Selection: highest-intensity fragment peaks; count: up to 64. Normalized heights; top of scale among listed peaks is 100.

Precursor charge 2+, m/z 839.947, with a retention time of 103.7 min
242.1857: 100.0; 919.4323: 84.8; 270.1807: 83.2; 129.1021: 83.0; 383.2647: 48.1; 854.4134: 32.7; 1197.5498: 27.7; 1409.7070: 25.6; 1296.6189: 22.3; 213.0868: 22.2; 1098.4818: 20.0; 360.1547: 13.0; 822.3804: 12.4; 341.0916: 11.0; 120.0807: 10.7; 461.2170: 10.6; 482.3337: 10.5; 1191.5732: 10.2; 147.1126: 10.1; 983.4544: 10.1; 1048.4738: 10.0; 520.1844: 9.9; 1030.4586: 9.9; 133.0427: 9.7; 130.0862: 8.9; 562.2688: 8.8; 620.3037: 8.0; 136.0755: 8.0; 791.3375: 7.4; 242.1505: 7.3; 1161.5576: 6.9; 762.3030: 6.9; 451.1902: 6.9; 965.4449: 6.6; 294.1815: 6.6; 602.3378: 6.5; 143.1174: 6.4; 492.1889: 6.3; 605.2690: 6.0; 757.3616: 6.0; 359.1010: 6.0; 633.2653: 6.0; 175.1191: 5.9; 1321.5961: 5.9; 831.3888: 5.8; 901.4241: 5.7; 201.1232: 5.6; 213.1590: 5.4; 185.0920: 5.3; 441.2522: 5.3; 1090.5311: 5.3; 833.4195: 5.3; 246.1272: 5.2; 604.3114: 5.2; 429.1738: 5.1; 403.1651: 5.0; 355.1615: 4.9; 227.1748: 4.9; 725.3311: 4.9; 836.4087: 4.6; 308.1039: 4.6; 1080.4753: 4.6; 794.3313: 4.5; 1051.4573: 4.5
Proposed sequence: [Carbamidomethyl]-VLLVVDEPHTDWAK - 0.70 / something else - 0.30
Neutral mass: 1677.879 Da
Matched peaks:
y1	147.11
y5	620.30
y6	757.36
y7	854.41
y8	983.45
y9	1098.48
y10	1197.55
y11	1296.62
y12	1409.71
b2	270.18
b3	383.26
b4	482.33
y1-NH3	130.09
y2-NH3	201.12
y7-H2O	836.41
y8-H2O	965.44
y9-H2O	1080.48
a1	129.10
a2	242.19
int. LV	213.16
int. LL	227.17
int. PHTD	451.19

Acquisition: The sample was prepared from Mus musculus. The sample: genotype: wild type. Digest: trypsin. MS2 spectra: HCD, acquired on Q Exactive Plus.